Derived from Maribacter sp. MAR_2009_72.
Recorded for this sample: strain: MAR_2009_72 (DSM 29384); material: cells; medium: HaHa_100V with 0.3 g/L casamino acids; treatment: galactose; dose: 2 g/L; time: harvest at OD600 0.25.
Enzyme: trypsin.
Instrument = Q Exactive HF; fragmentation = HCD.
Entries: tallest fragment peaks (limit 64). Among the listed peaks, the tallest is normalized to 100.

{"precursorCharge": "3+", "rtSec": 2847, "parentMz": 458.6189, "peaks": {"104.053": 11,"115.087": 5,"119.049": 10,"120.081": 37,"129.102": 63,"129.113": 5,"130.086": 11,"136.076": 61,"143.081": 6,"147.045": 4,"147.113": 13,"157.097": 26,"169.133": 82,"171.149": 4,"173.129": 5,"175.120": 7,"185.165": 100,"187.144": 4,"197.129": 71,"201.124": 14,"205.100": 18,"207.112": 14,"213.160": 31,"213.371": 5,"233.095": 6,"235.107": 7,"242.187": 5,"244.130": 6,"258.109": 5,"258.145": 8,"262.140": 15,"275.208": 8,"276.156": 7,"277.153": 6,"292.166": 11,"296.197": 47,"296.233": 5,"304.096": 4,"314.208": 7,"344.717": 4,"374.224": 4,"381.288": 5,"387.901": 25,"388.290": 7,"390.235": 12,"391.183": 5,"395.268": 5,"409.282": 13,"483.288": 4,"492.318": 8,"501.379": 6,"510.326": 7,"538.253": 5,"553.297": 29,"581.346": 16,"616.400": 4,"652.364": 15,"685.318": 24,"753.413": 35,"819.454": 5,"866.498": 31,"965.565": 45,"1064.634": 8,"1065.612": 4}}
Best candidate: VLPVVITVYKDK - 0.99
Modified residues: none | Theoretical neutral mass: 1372.8330 Da | Precursor error: +1.4 ppm | Bond coverage: 10 of 11 | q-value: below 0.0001 | Order taken from the database: V1-L2
Peak assignments: 129.102: y1-H2O | 130.086: y1-NH3 | 136.076: immonium Y | 147.113: y1 | 169.133: int. PV-CO | 173.129: int. TV-CO | 185.165: a2 | 197.129: int. PV | 201.124: int. TV | 213.160: b2 | 244.130: y2-H2O | 262.140: y2 | 277.153: y4^2 | 292.166: int. YK | 296.197: int. PVV | 314.208: int. VIT | 381.288: a4 | 387.901: y10^3 | 390.235: y3 | 409.282: b4 | 483.288: y8^2 | 510.326: int. PVVIT | 553.297: y4 | 581.346: y10^2 | 652.364: y5 | 753.413: y6 | 866.498: y7 | 965.565: y8 | 1064.634: y9